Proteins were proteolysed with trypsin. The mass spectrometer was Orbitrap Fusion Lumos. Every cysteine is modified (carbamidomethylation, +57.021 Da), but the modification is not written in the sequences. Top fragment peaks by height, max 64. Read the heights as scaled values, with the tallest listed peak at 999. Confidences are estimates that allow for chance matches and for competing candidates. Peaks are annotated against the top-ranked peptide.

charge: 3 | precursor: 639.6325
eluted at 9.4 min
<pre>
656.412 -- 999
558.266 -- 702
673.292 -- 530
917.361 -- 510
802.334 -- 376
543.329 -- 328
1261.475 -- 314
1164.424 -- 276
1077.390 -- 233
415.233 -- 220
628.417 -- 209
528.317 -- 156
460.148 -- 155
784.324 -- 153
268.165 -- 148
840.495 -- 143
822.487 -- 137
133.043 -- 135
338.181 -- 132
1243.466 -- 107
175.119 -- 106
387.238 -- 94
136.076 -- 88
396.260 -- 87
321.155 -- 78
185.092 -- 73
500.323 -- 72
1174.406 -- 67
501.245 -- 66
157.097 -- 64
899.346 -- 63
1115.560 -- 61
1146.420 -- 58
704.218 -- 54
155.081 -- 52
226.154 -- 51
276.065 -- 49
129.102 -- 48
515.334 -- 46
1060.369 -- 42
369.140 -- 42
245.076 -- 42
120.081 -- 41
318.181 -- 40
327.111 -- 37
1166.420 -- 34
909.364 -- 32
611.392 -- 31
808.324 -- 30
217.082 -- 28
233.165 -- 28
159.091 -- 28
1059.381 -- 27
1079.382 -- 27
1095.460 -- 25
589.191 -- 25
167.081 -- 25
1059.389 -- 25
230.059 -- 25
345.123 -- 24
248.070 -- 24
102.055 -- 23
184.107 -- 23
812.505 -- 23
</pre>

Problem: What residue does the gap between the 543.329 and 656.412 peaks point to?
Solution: The step is 113.083; leucine or isoleucine (L/I) has residue mass 113.084 and matches it.

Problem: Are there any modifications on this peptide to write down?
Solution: No, none.

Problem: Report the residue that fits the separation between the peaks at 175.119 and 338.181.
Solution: Delta = 163.062; match: tyrosine (Y) (residue mass 163.063).

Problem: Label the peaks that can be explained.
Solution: y1 (175.119), y2 (338.181), y3 (501.245), y4 (558.266), y5 (673.292), y6 (802.334), y7 (917.361), y8 (1077.390), y9 (1164.424), y10 (1261.475), b2 (226.154), b4 (396.260), b5 (543.329), b6 (656.412), b8 (840.495), b10 (1115.560), y2-NH3 (321.155), y6-H2O (784.324), y7-H2O (899.346), y8-H2O (1059.381), y8-NH3 (1060.369), y9-H2O (1146.420), y10-H2O (1243.466), b8-H2O (822.487), a5 (515.334), a6 (628.417), a8 (812.505), internal PG (155.081), internal PS-CO (157.097), internal PS-H2O (167.081), internal PS (185.092), internal DE-CO (217.082), internal SC-H2O (230.059), internal DE (245.076), internal SC (248.070), internal PGI (268.165), internal CD (276.065), internal GIF (318.181), internal PSC-H2O (327.111), internal PSC (345.123), internal PGIF (415.233), internal PSCD (460.148), internal PGIFI (528.317), internal PSCDE (589.191), internal PSCDED (704.218), imm E (102.055), imm F (120.081), imm C(cam) (133.043), imm Y (136.076)

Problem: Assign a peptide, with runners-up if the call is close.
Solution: KPGIFIPSCDEDGYYR [confident, 99%]

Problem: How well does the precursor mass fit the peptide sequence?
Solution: Taking 639.6331 as the calculated m/z, the error equals -0.9 ppm.

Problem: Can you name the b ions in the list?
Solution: b2, b4, b5, b6, b8 and b10.